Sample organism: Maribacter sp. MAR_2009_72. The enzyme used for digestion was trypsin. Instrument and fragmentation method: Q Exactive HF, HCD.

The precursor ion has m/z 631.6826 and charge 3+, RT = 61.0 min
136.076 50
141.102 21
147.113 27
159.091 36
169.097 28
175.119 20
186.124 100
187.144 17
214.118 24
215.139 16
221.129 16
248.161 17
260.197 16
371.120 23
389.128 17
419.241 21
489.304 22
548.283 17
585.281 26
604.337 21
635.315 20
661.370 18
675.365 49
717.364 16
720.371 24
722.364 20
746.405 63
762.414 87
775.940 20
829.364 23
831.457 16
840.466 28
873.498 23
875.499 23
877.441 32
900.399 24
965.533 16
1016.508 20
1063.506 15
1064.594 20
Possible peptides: {"NVEGSITKVDNLYSILK": "99%"}
PTMs: none; Residues the ladder does not order: N1-V2, G4-K8, D10-Y13
Peak annotations: 136.076 -> imm Y | 147.113 -> y1 | 186.124 -> a2 | 187.144 -> y3(2+) | 214.118 -> b2 | 260.197 -> y2 | 717.364 -> b13(2+) | 775.940 -> y14(2+) | 831.457 -> y15-H2O(2+) | 840.466 -> y15(2+) | 965.533 -> y8 | 1064.594 -> y9